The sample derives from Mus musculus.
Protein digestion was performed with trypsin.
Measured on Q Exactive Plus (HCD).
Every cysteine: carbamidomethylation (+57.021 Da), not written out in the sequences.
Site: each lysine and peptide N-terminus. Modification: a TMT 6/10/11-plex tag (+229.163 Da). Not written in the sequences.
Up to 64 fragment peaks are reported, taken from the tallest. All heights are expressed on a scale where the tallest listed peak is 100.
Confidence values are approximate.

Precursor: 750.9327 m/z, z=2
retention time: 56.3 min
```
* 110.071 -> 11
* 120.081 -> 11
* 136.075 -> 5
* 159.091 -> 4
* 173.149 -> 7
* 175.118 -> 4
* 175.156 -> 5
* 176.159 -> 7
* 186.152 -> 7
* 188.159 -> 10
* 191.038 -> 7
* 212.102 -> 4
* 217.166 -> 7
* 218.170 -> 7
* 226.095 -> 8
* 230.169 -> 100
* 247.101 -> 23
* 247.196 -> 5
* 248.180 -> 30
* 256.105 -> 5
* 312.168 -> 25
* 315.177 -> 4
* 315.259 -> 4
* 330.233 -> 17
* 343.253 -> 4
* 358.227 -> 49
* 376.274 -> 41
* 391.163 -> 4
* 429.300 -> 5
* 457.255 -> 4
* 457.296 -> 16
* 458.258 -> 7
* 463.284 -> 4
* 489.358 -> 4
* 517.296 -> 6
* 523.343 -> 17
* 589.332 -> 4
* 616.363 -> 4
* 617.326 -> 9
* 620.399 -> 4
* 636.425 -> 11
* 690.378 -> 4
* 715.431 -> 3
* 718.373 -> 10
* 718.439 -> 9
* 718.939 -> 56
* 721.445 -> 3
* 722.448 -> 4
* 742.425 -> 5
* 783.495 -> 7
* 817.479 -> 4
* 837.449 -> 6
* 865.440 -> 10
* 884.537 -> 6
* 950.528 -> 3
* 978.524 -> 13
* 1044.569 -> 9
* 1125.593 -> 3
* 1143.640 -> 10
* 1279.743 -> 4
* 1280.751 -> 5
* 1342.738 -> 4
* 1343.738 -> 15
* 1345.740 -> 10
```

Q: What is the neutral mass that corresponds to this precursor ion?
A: 1499.851 Da, which is the difference m/z − 1.00728 multiplied by 2.

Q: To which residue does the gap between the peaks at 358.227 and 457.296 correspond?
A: They sit 99.069 apart, and that matches valine (V) (residue mass 99.068).

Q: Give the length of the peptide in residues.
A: Length: 8 residues.

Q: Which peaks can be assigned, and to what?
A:
120.081 immonium F
230.169 cleaved tag
330.233 a(1)
358.227 b(1)
376.274 y(1)
429.300 a(2)
457.296 b(2)
523.343 y(2)
589.332 a(3)
617.326 b(3)
636.425 y(3)
690.378 a(4)
718.373 b(4)
742.425 prec-NH3++
783.495 y(4)
837.449 a(5)
865.440 b(5)
884.537 y(5)
950.528 a(6)
978.524 b(6)
1044.569 y(6)
1125.593 b(7)
1143.640 y(7)

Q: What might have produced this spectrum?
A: {"QVCTFLFK": "99%"}